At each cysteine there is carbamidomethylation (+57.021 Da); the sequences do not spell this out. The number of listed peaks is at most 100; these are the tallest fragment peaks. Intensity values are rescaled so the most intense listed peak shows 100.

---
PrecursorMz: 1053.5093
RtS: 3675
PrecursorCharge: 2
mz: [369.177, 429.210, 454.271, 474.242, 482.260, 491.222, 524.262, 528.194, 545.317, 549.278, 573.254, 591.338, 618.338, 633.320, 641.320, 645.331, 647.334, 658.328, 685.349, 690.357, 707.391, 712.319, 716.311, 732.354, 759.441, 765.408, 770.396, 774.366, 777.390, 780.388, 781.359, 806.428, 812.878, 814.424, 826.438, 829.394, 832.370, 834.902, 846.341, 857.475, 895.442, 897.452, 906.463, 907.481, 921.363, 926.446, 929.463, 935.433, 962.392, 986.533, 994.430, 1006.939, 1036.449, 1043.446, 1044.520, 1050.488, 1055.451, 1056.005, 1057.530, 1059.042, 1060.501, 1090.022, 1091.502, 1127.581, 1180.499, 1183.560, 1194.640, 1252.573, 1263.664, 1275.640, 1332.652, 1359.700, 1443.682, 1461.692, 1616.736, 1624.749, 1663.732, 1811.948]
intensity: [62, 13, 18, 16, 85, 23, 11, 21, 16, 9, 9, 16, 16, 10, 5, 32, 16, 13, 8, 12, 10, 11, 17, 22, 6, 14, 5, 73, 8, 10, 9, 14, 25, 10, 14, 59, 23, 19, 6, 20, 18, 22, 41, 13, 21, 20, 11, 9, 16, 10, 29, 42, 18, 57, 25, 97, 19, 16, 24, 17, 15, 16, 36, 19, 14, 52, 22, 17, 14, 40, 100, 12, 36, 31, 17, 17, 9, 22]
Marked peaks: y6 = 707.391, y11 = 1275.640, y12 = 1332.652, y13 = 1461.692, y14 = 1624.749, y14^2 = 812.878, y16^2 = 926.446, b3 = 369.177, b4 = 482.260, b5 = 645.331, b6 = 774.366, y6-NH3 = 690.357, y13-H2O = 1443.682
Proposed sequence: (+26.02)-VENLYEGPLDDQYANAIR, probability 0.40

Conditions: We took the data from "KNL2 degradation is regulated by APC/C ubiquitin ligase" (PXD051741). Sample source (organism): Arabidopsis thaliana. Sample details: extract: IgG bead affinity purification, in-gel tryptic digest. For digestion, trypsin was used. These spectra were measured on maXis.